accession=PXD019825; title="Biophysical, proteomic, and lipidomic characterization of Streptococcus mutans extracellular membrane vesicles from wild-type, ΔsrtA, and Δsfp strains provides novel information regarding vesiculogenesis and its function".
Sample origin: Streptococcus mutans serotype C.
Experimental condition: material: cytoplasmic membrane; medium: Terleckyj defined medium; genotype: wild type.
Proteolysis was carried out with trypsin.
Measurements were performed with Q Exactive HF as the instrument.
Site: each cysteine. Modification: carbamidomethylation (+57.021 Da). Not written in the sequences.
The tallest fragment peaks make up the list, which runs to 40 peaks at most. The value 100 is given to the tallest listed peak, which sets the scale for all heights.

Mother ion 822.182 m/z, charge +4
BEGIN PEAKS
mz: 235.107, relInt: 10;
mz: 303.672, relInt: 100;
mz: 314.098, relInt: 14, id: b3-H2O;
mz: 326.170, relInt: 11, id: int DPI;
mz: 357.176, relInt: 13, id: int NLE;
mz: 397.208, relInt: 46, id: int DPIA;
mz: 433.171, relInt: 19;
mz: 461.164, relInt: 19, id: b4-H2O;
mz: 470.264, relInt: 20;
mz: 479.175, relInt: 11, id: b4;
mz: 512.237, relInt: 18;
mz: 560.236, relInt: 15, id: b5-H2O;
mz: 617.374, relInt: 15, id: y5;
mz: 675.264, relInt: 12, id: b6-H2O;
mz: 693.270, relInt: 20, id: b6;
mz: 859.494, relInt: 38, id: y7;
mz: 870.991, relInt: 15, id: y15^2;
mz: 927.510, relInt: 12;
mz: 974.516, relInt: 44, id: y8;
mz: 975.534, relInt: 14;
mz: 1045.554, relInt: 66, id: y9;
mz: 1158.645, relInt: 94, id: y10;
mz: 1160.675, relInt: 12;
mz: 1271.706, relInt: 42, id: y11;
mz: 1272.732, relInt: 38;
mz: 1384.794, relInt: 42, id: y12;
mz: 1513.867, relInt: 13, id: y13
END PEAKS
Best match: ESDFVDPIADIETINLELILADLESINKR [90%]
PTMs: none
Chemical formula: C145H237N35O51
Monoisotopic mass: 3284.7028 Da
Explained intensity: 69%
Bond coverage: 11 of 28
Protein: Ribosome-binding ATPase YchF (ychF, A0AAX1K1Y5)
Position in protein: 119-147